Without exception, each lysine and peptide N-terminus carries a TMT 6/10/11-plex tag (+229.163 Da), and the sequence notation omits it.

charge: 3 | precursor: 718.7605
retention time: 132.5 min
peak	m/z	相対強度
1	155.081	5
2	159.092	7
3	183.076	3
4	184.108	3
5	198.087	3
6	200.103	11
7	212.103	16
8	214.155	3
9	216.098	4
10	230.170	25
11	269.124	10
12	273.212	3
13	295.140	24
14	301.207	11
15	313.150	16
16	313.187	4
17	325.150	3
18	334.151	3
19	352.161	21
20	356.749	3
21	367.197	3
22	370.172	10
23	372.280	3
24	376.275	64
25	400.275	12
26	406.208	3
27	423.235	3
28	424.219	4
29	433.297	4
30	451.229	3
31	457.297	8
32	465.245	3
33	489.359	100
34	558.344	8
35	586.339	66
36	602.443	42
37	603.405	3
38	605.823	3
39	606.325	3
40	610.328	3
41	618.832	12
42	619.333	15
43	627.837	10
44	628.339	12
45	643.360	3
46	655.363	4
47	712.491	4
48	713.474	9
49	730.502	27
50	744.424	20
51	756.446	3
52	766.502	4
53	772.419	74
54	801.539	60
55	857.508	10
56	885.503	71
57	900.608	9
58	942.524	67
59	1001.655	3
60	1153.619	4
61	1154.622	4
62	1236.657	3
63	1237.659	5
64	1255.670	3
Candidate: AVGEWLGPNTVAQILK
Estimated probability: 0.99
Modified residues: only the fixed ones; Theoretical neutral mass: 2153.2614 Da; Mass error: -0.8 ppm; Matched intensity: 86%; Bond coverage: 14 of 15; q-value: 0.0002; Protein: Cysteine protease (Atg4a, Q9VPW2); Species: Drosophila melanogaster; Neutral mass: 2153.260 Da
Explained peaks: 489.359 -> y2, 772.419 -> b5, 885.503 -> b6, 942.524 -> b7, 586.339 -> b4, 376.275 -> y1, 801.539 -> y5, 602.443 -> y3, 730.502 -> y4, 230.170 -> tag ion, 295.140 -> int. PNT-H2O, 744.424 -> a5, 313.150 -> int. PNT, 212.103 -> int. PN, 400.275 -> b2, 301.207 -> b1, 200.103 -> int. AQ, 370.172 -> int. GPNT, 269.124 -> int. GPN, 857.508 -> a6, 713.474 -> y4-NH3, 900.608 -> y6, 558.344 -> a4, 457.297 -> b3, 159.092 -> immonium W, 155.081 -> int. GP, 1237.659 -> b10-H2O isotope, 1154.622 -> b9 isotope, 313.187 -> int. AQI, 216.098 -> int. NT, 1153.619 -> b9, 712.491 -> y4-H2O, 273.212 -> a1, 1236.657 -> b10-H2O, 184.108 -> int. PN-CO, 1001.655 -> y7, 372.280 -> a2, 198.087 -> int. NT-H2O

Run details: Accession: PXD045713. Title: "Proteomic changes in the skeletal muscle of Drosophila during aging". organism=Drosophila melanogaster. Conditions of this sample: run type: fraction series; strain: w1118; material: thorax (skeletal muscle), male; mixed conditions: age 1 week and 8 weeks; fraction: 8. The sample was digested using trypsin. The peptide ions were fragmented by HCD; the mass spectrometer was Orbitrap Fusion.